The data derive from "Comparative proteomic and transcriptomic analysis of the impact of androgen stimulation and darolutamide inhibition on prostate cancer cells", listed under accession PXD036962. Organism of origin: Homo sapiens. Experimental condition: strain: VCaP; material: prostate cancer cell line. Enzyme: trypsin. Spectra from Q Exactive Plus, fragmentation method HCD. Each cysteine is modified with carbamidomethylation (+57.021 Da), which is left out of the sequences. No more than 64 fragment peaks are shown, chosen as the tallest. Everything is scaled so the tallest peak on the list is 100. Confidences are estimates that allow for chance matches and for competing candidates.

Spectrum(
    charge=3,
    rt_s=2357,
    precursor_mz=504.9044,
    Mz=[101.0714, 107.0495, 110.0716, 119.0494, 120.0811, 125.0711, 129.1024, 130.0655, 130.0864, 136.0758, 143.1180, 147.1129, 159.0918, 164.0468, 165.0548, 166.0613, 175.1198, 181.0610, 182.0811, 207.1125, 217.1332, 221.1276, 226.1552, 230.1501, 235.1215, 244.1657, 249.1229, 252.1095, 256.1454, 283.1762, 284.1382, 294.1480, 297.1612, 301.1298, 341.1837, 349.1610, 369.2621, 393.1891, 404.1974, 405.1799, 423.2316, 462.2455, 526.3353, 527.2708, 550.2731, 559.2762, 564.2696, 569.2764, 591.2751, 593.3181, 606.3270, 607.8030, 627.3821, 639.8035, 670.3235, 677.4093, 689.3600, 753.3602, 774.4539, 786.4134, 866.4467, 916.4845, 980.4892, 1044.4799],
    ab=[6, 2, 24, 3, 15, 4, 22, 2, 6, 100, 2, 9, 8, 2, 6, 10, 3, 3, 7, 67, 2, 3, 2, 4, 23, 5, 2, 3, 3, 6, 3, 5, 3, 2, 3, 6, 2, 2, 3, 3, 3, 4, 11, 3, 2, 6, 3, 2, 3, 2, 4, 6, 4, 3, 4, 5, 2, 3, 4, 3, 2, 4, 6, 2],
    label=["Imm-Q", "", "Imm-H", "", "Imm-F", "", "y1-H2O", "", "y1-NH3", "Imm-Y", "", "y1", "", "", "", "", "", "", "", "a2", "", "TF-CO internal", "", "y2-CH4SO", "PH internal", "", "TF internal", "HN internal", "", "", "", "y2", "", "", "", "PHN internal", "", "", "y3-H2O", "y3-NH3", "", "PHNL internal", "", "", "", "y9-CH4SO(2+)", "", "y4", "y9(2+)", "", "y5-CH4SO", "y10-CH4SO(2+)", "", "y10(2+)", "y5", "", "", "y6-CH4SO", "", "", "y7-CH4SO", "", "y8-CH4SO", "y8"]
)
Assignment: AYPHNLM[Oxidation]TFQM[Oxidation]K, 99%
Monoisotopic mass: 1511.6901 Da; Intensity explained: 72%; Bonds covered: 7 of 11; Protein: Translocating chain-associated membrane protein 1 (TRAM1, Q15629); Location: 155-166; Organism: Homo sapiens; Neutral mass: 1511.691 Da; Order not shown by the fragments: A1-Y2, N5-M7, F9-Q10